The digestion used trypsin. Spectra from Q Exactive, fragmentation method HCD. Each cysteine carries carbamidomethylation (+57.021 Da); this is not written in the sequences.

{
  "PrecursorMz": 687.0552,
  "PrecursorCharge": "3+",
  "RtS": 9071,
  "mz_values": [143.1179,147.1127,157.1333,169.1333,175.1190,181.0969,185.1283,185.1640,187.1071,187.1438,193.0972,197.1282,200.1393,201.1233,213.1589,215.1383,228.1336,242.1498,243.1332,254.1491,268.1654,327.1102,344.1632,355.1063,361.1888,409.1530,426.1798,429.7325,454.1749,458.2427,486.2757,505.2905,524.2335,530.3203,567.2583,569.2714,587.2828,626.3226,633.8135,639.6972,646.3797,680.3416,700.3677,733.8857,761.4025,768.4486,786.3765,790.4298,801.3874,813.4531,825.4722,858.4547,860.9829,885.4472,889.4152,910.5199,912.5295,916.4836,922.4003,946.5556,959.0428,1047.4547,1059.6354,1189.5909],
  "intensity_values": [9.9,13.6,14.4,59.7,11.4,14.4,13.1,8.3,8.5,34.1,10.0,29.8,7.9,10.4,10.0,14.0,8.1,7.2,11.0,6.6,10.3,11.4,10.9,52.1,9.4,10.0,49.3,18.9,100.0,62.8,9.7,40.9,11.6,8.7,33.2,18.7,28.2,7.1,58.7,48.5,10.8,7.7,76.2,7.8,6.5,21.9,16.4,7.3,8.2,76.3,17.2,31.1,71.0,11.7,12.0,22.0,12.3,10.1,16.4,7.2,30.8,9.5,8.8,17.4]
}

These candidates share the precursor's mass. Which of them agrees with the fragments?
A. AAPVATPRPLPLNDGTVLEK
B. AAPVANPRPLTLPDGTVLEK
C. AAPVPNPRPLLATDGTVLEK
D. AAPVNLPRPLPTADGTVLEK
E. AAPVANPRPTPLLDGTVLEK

Candidate B.

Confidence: 0.99
What each peak is: 147.1127: y1 | 429.7325: y8^2+ | 486.2757: y9^2+ | 639.6972: y18^3+ | 646.3797: y6 | 761.4025: y7 | 768.4486: y14^2+ | 825.4722: y15^2+ | 858.4547: y8 | 860.9829: y16^2+ | 910.5199: y17^2+ | 959.0428: y18^2+